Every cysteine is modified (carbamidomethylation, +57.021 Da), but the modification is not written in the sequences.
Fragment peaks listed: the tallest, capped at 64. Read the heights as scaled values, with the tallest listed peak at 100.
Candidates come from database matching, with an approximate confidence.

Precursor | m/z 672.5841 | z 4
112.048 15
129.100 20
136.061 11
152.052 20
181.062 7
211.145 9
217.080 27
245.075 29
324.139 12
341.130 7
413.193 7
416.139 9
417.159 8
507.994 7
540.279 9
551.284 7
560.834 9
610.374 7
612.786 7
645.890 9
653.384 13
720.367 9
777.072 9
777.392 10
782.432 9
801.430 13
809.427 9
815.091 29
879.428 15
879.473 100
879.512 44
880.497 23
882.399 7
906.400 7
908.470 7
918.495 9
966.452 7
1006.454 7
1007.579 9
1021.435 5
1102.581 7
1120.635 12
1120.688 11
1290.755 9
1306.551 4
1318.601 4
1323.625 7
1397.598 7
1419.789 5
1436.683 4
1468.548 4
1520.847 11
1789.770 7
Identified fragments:
- 540.279: y4
- 653.384: y5 +I
- 879.473: y7 +PE
- 1007.579: y8 +K
- 1120.635: y9 +L
- 560.834: y9++
- 1290.755: y11 +AV
- 645.890: y11++
- 1419.789: y12 +E
- 1520.847: y13 +T
- 918.495: y16++ +GEE
- 720.367: y18+++ +WH
- 777.072: y20+++ +GI
- 815.091: y21+++ +N
- 245.075: b2 +DE
- 416.139: b4 +NG
- 217.080: a2
Assignment: DENGIWHGEETEAVLKPEIVHER
Reliability: 50%
Other candidates: DENGIWHGEETEAVLKPELVHER (50%)

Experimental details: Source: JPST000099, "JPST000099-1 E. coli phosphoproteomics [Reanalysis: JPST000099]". This sample is of Escherichia coli origin. Sample details: extract: phosphopeptide enrichment. Peptides were generated by digestion with trypsin. Acquisition was done on TripleTOF 5600.